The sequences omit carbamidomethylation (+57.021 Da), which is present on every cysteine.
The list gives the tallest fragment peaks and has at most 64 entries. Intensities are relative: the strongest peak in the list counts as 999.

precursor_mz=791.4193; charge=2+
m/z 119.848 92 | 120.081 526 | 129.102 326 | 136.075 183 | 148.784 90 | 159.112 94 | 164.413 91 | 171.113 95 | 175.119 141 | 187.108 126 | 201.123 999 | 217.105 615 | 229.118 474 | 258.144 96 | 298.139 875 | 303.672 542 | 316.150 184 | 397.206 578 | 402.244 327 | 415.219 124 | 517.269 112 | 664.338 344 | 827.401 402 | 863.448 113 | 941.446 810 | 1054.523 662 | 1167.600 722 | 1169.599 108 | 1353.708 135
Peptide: DISVLLNYFDLNR - confident
Modified residues: none
Molecular formula: C72H112N18O22
Precursor mass error: +2.6 ppm
Intensity explained: 78%
Bond coverage: 10 of 12
Order taken from the database: D1-I2, L11-N12
Matched peaks:
- y1, 175.12
- y3, 402.24
- y4, 517.27
- y5, 664.34
- y6, 827.40
- y7, 941.45
- y8, 1054.52
- y9, 1167.60
- y11, 1353.71
- b2, 229.12
- b3, 316.15
- b4, 415.22
- b3-H2O, 298.14
- b4-H2O, 397.21
- a2, 201.12
- int(SV-CO), 159.11
- int(SV), 187.11
- immonium F, 120.08
- immonium Y, 136.08

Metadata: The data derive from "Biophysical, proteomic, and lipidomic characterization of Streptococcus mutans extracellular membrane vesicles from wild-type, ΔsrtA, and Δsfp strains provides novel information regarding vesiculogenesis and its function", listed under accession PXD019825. Organism of origin: Streptococcus mutans serotype C. Conditions of this sample: material: cytoplasmic membrane; medium: Terleckyj defined medium; genotype: wild type. The enzyme used for digestion was trypsin. The data come from Q Exactive HF.